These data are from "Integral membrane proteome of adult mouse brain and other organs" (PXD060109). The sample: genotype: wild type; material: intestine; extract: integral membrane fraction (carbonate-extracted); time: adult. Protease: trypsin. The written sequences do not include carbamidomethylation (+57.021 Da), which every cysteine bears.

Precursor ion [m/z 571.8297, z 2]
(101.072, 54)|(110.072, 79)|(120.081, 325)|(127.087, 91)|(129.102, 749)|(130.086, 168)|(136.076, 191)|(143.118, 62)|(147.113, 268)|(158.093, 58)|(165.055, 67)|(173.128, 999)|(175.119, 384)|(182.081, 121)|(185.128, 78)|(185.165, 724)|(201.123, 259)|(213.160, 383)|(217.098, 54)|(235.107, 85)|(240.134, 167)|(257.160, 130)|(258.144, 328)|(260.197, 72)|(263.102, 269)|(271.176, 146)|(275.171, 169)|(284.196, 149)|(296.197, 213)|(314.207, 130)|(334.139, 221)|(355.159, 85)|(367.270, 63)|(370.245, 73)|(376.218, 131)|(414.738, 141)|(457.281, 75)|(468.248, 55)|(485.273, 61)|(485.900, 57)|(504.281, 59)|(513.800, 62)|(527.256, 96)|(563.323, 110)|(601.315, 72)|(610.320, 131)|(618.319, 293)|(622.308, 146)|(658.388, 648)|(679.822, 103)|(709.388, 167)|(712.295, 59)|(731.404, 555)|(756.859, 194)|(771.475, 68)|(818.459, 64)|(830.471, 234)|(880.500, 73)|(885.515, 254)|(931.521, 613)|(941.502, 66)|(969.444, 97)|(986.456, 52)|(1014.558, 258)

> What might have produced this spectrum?
KENLPLSVSR
How sure: 99%
Alternative assignments: nothing close

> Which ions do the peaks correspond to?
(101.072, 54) [unassigned]|(110.072, 79) [unassigned]|(120.081, 325) [unassigned]|(127.087, 91) [unassigned]|(129.102, 749) [unassigned]|(130.086, 168) [unassigned]|(136.076, 191) [unassigned]|(143.118, 62) [unassigned]|(147.113, 268) [unassigned]|(158.093, 58) [y1-NH3]|(165.055, 67) [unassigned]|(173.128, 999) [unassigned]|(175.119, 384) [y1]|(182.081, 121) [unassigned]|(185.128, 78) [unassigned]|(185.165, 724) [unassigned]|(201.123, 259) [unassigned]|(213.160, 383) [unassigned]|(217.098, 54) [unassigned]|(235.107, 85) [unassigned]|(240.134, 167) [b2-H2O]|(257.160, 130) [unassigned]|(258.144, 328) [b2]|(260.197, 72) [unassigned]|(263.102, 269) [unassigned]|(271.176, 146) [unassigned]|(275.171, 169) [unassigned]|(284.196, 149) [unassigned]|(296.197, 213) [unassigned]|(314.207, 130) [unassigned]|(334.139, 221) [unassigned]|(355.159, 85) [b3-NH3]|(367.270, 63) [unassigned]|(370.245, 73) [unassigned]|(376.218, 131) [unassigned]|(414.738, 141) [unassigned]|(457.281, 75) [unassigned]|(468.248, 55) [b4-NH3]|(485.273, 61) [b4]|(485.900, 57) [unassigned]|(504.281, 59) [unassigned]|(513.800, 62) [unassigned]|(527.256, 96) [unassigned]|(563.323, 110) [unassigned]|(601.315, 72) [unassigned]|(610.320, 131) [unassigned]|(618.319, 293) [unassigned]|(622.308, 146) [unassigned]|(658.388, 648) [y6]|(679.822, 103) [unassigned]|(709.388, 167) [unassigned]|(712.295, 59) [unassigned]|(731.404, 555) [unassigned]|(756.859, 194) [unassigned]|(771.475, 68) [y7]|(818.459, 64) [unassigned]|(830.471, 234) [unassigned]|(880.500, 73) [unassigned]|(885.515, 254) [y8]|(931.521, 613) [unassigned]|(941.502, 66) [unassigned]|(969.444, 97) [unassigned]|(986.456, 52) [unassigned]|(1014.558, 258) [y9]
Further peaks fit a co-eluting peptide: VLTVINQTQK (2+), giving 147.113 is y1, 213.160 is b2, 275.171 is y2, 314.207 is b3, 376.218 is y3, 504.281 is y4, 618.319 is y5, 731.404 is y6, 830.471 is y7, 931.521 is y8